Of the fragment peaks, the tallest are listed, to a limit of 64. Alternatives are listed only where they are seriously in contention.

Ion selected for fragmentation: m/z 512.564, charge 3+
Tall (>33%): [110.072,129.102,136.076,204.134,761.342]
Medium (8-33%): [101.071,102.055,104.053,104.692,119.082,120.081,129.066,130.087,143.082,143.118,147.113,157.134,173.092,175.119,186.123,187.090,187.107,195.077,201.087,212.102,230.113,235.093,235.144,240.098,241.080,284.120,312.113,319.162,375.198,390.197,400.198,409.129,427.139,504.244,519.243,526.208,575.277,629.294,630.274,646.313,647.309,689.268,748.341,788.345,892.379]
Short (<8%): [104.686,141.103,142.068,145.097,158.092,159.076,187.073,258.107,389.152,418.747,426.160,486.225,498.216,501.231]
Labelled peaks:
* 147.113 = y1
* 204.134 = y2
* 319.162 = y3
* 390.197 = y4
* 519.243 = y5
* 647.309 = y6
* 748.341 = y7
* 400.198 = b3
* 689.268 = b5
* 788.345 = b6
* 129.102 = y1-18
* 130.087 = y1-17
* 186.123 = y2-18
* 187.107 = y2-17
* 187.090 = y4-17^2
* 501.231 = y5-18
* 629.294 = y6-18
* 630.274 = y6-17
* 235.144 = a2
* 159.076 = int(AD-28)
* 173.092 = int(EA-28)
* 187.073 = int(AD)
* 201.087 = int(EA)
* 212.102 = int(TQ-18)
* 230.113 = int(TQ)
* 240.098 = int(QE-18)
* 258.107 = int(QE)
* 284.120 = int(HC[Propionamide]-28)
* 312.113 = int(HC[Propionamide])
* 389.152 = int(C[Propionamide]DV)
* 427.139 = int(HC[Propionamide]D)
* 526.208 = int(VHC[Propionamide]D)
* 101.071 = immonium Q
* 102.055 = immonium E
* 110.072 = immonium H
* 136.076 = immonium Y
Best hit: YVHC[Propionamide]DVTQEADGK (70%)

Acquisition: The origin of the sample is Bordetella bronchiseptica. Experimental condition: material: cells; medium: Stainer-Scholte medium. Proteins were digested with trypsin. Measurements were performed with Q Exactive as the instrument.